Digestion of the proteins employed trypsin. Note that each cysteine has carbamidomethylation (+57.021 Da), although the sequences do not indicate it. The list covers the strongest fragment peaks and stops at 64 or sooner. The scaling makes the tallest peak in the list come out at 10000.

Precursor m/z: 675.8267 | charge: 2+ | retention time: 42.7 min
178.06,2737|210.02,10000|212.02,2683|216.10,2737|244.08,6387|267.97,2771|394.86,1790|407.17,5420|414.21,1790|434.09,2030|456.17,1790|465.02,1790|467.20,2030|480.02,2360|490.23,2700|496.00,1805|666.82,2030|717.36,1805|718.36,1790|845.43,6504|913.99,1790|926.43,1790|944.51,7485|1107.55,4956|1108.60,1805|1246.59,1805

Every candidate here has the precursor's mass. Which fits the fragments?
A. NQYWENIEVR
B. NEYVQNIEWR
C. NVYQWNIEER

The answer is B. Matching the b and y ions to the spectrum gives 0 for A, 5 for B and 0 for C.

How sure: very strong
Fragment annotation: 944.51 y7; 845.43 y6; 1107.55 y8; 216.10 a2; 490.23 y3; 666.82 precursor-H2O++; 717.36 y5; 414.21 y6-H2O++